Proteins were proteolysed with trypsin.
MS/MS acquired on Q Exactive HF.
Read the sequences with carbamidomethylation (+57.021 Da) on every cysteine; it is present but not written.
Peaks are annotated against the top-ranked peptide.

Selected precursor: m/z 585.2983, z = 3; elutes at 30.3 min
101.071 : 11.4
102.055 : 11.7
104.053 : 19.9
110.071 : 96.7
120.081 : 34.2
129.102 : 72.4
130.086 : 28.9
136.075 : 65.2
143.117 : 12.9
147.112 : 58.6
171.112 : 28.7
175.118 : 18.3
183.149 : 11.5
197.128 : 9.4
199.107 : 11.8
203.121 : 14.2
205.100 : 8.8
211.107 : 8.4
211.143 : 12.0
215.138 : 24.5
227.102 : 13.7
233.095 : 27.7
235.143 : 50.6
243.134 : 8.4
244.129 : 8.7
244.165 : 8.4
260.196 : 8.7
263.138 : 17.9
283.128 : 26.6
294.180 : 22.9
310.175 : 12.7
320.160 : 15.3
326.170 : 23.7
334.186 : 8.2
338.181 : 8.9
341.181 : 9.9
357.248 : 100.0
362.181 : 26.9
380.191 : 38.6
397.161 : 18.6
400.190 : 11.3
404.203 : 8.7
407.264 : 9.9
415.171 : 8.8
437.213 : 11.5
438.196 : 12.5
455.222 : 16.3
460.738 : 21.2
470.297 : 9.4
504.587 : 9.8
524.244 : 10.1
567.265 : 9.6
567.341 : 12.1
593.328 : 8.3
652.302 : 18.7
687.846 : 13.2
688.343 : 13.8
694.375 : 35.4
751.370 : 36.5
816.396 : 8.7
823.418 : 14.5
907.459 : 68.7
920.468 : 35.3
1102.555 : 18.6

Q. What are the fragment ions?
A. 147.112: y1, 294.180: y2, 407.264: y3, 593.328: y5, 694.375: y6, 823.418: y7, 920.468: y8, 460.738: y8 2+, 687.846: y12 2+, 504.587: y13 3+, 243.134: b2, 380.191: b3, 129.102: y1-H2O, 130.086: y1-NH3, 362.181: b3-H2O, 816.396: b7-H2O, 102.055: a1, 215.138: a2, 341.181: int. PDK, 455.222: int. PDKN, 110.071: imm. H, 120.081: imm. F, 688.343: y12 2+ isotope

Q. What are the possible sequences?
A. ELHPDKNPETGELFK
Est. probability: 0.99